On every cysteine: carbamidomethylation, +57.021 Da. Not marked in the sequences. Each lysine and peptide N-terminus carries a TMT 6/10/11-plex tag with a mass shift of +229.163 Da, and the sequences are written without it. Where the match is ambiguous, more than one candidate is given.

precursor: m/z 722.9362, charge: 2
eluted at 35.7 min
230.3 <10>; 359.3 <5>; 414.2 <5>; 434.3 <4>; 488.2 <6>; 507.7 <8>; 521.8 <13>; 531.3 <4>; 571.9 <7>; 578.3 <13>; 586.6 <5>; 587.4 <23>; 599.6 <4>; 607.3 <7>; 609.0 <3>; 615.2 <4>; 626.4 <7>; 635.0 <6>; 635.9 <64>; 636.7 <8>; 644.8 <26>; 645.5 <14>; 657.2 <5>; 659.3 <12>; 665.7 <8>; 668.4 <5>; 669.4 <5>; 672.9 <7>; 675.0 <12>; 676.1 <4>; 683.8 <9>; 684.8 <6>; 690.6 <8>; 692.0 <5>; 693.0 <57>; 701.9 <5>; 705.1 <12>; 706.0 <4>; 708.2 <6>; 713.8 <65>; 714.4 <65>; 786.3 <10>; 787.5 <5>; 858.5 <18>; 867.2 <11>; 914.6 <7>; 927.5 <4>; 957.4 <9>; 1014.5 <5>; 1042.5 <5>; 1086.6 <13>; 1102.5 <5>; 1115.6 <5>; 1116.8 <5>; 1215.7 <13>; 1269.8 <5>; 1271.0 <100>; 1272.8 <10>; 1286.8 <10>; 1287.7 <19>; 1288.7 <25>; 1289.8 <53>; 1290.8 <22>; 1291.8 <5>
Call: KAQQQIDR
Confidence in the match: high, 99%
Mods: only the fixed ones | Formula: C56[13C]8H111N17[15N]2O18 | Calculated monoisotopic mass: 1443.8564 Da | Precursor error: +1.0 ppm | Backbone bonds with an ion: 5 of 7 | Organism: Paratrimastix pyriformis | Neutral mass: 1443.858 Da | Stretches of unproven order: A2-Q3, I6-D7
Peak annotations: y(4) = 531.3 | y(5) +Q = 659.3 | y(7) +AQ = 858.5 | b(1) +K = 587.4 | b(3) +AQ = 786.3 | b(4) +Q = 914.6 | b(5) +Q = 1042.5 | b(5)²⁺ = 521.8 | b(7) +ID = 1271.0 | b(7)²⁺ = 635.9 | parent-H2O²⁺ = 713.8

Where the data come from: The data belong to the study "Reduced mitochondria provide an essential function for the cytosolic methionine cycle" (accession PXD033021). Organism: Paratrimastix pyriformis. The sample: material: cells; tmt channels: differential centrifugation subcellular fractions (LOPIT). Protein cleavage by trypsin. Fragmentation was carried out by CID, with Orbitrap Fusion as the instrument. Fragment m/z values are accurate only to about 0.5.